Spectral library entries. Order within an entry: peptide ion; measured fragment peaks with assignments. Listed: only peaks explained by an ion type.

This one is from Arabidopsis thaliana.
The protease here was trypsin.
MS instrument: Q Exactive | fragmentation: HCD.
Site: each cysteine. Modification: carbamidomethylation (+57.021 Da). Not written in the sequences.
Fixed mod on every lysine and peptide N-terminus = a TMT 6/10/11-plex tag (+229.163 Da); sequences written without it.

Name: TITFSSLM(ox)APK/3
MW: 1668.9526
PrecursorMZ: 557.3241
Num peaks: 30
120.081 15 imm(F)
191.085 8 int M(ox)A-CO
219.080 5 int M(ox)A
230.170 13 intact tag
237.167 23 y2 2+
261.126 3 int LM(ox)
331.217 4 b1
376.275 40 y1
444.301 8 b2
473.328 100 y2
526.356 2 y3-H2O
527.339 8 b3-H2O
535.992 6 parent-CH4SO 3+
536.326 7 parent-CH4SO 3+ 13C
544.366 30 y3
545.353 29 b3
627.403 14 y4-CH4SO
664.424 3 a4
674.401 3 b4-H2O
691.401 14 y4
692.417 21 b4
761.438 12 b5-H2O
779.451 18 b5
838.491 6 a6
848.472 43 b6-H2O
866.481 36 b6
951.574 3 a7
961.558 8 b7-H2O
979.565 11 b7
1126.606 3 b8
Confidence: 0.99

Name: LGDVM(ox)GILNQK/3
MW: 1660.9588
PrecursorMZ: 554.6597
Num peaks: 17
230.170 46 intact tag
376.275 75 y1
487.304 11 a3
504.335 37 y2
515.301 47 b3
601.352 20 y3-NH3
614.371 81 b4
618.377 81 y3
697.404 12 b5-CH4SO
714.434 24 y4-NH3
731.461 56 y4
754.432 31 b6-CH4SO
761.407 42 b5
790.435 8 a6
818.428 100 b6
903.522 17 a7
931.510 34 b7
Confidence: 0.99

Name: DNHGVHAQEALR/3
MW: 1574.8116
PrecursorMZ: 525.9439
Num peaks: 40
110.071 83 imm(H)
158.091 5 y1-NH3
175.119 30 y1
181.107 5 int HA-CO
200.102 3 int AQ
209.103 12 int HA
230.169 7 intact tag
271.173 4 y2-NH3
294.156 4 int HGV
298.652 42 b3 2+
327.163 65 b4 2+
329.145 4 int AQE
342.212 4 y3-NH3
345.195 14 b1
359.240 16 y3
376.697 9 b5 2+
400.181 3 int AQEA
412.722 38 y7 2+
445.227 16 b6 2+
459.239 26 b2
480.746 8 b7 2+
488.285 12 y4
520.271 9 parent-NH3 3+
544.773 5 b8 2+
559.297 5 y10 2+
568.305 13 a3
596.297 18 b3
599.313 8 y5-NH3
616.339 44 y5
625.323 6 a4
636.294 6 b4-NH3
644.813 9 b10 2+
653.320 57 b4
687.378 100 y6
724.392 32 a5
752.386 56 b5
807.412 5 y7-NH3
824.437 50 y7
923.505 8 y8
980.526 14 y9
Confidence: 0.99

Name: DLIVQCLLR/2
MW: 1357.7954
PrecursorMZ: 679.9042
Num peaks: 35
133.043 21 imm(C(cam))
158.092 13 y1-NH3
175.119 90 y1
199.180 6 int LI-CO
227.175 6 int LI
228.134 9 int VQ
230.170 43 intact tag
246.127 7 int CL-CO
271.176 21 y2-NH3
274.122 8 int CL
288.202 9 y2
289.096 6 int QC
345.197 89 b1
384.261 6 y3-NH3
401.286 8 y3
402.179 5 int QCL
430.289 17 a2
458.281 59 b2
543.371 14 a3
544.291 9 y4-NH3
561.316 12 y4
571.365 100 b3
670.435 79 b4
670.899 13 parent-H2O 2+
672.348 7 y5-NH3
689.375 23 y5
770.499 6 a5
788.445 48 y6
798.493 61 b5
901.529 40 y7
930.526 12 a6
958.523 45 b6
1014.614 77 y8
1043.604 5 a7
1071.606 23 b7
Confidence: 0.99

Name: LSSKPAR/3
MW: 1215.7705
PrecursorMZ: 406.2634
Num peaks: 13
158.092 16 y1-NH3
175.119 76 y1
229.129 6 y2-NH3
230.170 100 intact tag
315.258 8 a1
326.182 21 y3-NH3
343.208 17 y3
343.254 15 b1
430.288 12 b2
437.790 66 b4 2+
486.322 7 b5 2+
517.317 9 b3
874.527 12 y6
Confidence: 0.99